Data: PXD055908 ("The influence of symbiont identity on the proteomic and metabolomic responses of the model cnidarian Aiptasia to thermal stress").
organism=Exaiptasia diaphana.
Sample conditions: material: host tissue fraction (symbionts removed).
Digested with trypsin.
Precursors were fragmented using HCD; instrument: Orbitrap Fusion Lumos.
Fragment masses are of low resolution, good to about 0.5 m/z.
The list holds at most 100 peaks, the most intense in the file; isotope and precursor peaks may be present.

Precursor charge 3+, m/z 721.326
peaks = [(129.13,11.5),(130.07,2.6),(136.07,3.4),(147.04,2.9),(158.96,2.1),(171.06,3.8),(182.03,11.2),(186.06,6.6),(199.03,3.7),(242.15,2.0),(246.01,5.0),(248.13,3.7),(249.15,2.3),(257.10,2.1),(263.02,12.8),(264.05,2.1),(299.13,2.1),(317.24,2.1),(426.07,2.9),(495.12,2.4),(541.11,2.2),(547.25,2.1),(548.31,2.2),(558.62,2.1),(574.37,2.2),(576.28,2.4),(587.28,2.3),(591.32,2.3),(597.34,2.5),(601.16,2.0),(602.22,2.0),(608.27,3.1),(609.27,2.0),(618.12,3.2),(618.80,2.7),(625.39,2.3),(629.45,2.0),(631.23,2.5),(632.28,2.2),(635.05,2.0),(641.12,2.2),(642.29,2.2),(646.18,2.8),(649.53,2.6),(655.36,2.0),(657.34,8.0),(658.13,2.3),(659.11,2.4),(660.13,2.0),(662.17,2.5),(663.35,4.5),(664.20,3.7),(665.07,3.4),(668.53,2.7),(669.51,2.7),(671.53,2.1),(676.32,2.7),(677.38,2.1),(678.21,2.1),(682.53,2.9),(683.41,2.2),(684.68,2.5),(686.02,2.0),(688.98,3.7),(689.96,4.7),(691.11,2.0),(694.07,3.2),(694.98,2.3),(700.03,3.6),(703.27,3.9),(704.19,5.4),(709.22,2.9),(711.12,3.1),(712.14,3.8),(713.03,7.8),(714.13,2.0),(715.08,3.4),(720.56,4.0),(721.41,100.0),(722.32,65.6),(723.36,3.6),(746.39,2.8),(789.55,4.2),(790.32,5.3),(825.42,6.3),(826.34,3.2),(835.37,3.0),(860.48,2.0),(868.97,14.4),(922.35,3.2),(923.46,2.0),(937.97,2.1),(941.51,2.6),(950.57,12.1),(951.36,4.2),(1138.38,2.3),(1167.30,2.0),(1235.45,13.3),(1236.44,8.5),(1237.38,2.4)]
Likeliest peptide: DM[Oxidation]YSASAGKPSESGDTNSITK, probability 99%
PTMs: oxidation on M2; Chemical formula: C87H140N24O38S; Theoretical neutral mass: 2160.9481 Da; Bonds covered: 14 of 20; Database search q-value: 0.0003; Measured neutral mass: 2160.956 Da; Order not shown by the fragments: D1-M2, S11-E12, G14-D15, T16-I19
Ions assigned:
129.13 → y1-H2O
136.07 → immonium Y
147.04 → y1
248.13 → y2
263.02 → b2
426.07 → b3
495.12 → b4-H2O
663.35 → y6
682.53 → y13++
711.12 → y14++
746.39 → y15++
790.32 → y16++
825.42 → y17++
835.37 → y8
868.97 → y18++
922.35 → y9
923.46 → y9 isotope
950.57 → y19++
1138.38 → y11
1235.45 → y12
1236.44 → y12 isotope